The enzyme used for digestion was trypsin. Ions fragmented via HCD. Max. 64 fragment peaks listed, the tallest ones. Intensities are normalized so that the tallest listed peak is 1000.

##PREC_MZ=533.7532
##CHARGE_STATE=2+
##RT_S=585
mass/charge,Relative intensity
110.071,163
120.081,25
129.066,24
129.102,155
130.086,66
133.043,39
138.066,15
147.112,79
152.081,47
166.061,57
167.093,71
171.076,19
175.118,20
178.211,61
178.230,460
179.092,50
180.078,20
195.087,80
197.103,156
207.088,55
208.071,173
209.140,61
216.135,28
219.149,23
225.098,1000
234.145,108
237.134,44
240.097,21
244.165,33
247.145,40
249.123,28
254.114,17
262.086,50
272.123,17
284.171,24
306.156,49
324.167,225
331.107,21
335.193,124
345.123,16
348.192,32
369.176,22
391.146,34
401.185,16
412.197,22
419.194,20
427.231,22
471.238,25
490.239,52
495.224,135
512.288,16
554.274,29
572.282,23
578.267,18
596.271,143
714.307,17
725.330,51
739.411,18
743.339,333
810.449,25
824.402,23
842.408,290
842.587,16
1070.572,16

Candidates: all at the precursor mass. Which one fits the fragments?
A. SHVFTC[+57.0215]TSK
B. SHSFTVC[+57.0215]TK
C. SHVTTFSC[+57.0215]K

Choose A, SHVFTC[+57.0215]TSK. For the b and y ions, the match counts are 12 for A, 4 for B and 6 for C.

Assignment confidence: 99%
Peak annotations: immonium H at 110.071 | immonium F at 120.081 | y1-H2O at 129.102 | y1-NH3 at 130.086 | immonium C(cam) at 133.043 | y1 at 147.112 | a2 at 197.103 | b2-H2O at 207.088 | internal HV-CO at 209.140 | y2-H2O at 216.135 | internal VF-CO at 219.149 | b2 at 225.098 | y2 at 234.145 | internal HV at 237.134 | internal VF at 247.145 | internal FT at 249.123 | internal TC[+57.0215] at 262.086 | b3-H2O at 306.156 | b3 at 324.167 | y3 at 335.193 | internal VFT at 348.192 | b4 at 471.238 | y8++ at 490.239 | y4 at 495.224 | b5-H2O at 554.274 | b5 at 572.282 | y5 at 596.271 | b6-H2O at 714.307 | y6-H2O at 725.330 | y6 at 743.339 | y7-H2O at 824.402 | y7 at 842.408